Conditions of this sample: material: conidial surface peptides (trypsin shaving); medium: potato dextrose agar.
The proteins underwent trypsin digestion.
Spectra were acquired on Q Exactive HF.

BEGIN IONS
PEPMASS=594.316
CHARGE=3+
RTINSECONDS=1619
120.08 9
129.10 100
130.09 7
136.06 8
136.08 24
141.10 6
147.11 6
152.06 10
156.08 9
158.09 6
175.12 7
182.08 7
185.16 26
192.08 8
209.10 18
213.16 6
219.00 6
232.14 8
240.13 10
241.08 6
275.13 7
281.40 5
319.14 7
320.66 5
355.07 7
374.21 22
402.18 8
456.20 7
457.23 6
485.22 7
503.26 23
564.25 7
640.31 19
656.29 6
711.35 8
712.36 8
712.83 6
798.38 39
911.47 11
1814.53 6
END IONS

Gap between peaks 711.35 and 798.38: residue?
The gap equals 87.03 and corresponds to serine (S), which has a residue mass of 87.03.

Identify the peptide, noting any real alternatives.
IVKQENSAISAHEAAGR
Assignment confidence: 0.99

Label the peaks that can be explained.
175.12 [y1+], 232.14 [y2+], 374.21 [y4+], 503.26 [y5+], 640.31 [y6+], 320.66 [y6++], 711.35 [y7+], 798.38 [y8+], 911.47 [y9+], 213.16 [b2+], 158.09 [y1-NH3+], 185.16 [a2+]

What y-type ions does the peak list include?
y1, y2, y4, y5, y6, y7, y8 and y9.

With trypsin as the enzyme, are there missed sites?
Missed sites: 1, after K3.

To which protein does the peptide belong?
DUF1750-domain-containing protein (ALT_0634, A0AAN4PBV4, Aspergillus lentulus), residues 842 to 858 (shared; other genes: 3).